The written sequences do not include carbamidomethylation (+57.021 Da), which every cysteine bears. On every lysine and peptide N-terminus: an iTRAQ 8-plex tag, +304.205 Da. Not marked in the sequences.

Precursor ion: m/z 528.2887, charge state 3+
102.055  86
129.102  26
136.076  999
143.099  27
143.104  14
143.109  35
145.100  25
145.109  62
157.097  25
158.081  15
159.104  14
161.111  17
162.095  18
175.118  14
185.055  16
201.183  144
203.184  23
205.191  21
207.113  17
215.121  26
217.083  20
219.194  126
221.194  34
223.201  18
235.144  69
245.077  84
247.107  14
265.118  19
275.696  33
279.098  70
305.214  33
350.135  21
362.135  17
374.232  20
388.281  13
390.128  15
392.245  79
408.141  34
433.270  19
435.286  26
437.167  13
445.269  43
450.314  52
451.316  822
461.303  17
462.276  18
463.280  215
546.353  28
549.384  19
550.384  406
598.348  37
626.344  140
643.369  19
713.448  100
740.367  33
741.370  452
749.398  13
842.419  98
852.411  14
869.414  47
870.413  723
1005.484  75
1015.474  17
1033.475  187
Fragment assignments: {"451.316": "y1", "550.384": "y2", "275.696": "y2++", "713.448": "y3", "392.245": "b1", "463.280": "b2", "626.344": "b3", "741.370": "b4", "870.413": "b5", "1033.475": "b6", "445.269": "b2-H2O", "1015.474": "b6-H2O", "435.286": "a2", "598.348": "a3", "842.419": "a5", "1005.484": "a6", "217.083": "int(DE-CO)", "245.077": "int(DE)", "279.098": "int(YD)", "350.135": "int(AYD)", "390.128": "int(YDE-H2O)", "408.141": "int(YDE)", "102.055": "immonium E", "136.076": "immonium Y", "305.214": "intact tag"}
Interpretation: SAYDEYVK (0.99)
Modified residues: only the fixed ones
Calculated mass: 1581.8500 Da
Explained intensity: 81%
Bonds covered: 7 of 7
Order not fixed by the main ion series: none

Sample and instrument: Sample source (organism): Phaeodactylum tricornutum. Sample conditions: material: cells; fraction: fraction 4. Instrument of acquisition: LTQ Orbitrap Velos.